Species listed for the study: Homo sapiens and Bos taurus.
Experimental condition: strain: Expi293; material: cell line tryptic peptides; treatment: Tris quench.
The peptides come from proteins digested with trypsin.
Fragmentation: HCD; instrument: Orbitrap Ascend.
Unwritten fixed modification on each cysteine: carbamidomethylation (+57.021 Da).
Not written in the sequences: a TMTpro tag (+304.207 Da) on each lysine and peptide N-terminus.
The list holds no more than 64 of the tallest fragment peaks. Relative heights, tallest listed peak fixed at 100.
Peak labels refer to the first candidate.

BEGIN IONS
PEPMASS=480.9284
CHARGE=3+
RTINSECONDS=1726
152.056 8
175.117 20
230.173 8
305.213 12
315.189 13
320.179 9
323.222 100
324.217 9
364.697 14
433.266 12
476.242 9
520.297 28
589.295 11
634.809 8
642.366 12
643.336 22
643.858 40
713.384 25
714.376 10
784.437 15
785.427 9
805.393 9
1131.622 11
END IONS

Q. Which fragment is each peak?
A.
y1 +R 175.117
y5 642.366
y6 +A 713.384
y7 +A 784.437
b2 +GA 433.266
b3 +S 520.297
b5(2+) +HA 364.697
b4-H2O(2+) 320.179
cleaved tag 305.213

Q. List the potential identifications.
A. GASHAAEQLPR, high, 99%

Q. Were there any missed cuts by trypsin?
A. There are none.

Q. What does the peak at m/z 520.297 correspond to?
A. m/z 520.297: b3, the first 3 residues (GAS), charge 1+.

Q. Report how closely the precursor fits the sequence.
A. The calculated m/z equals 480.9341; accordingly, the error equals -11.9 ppm.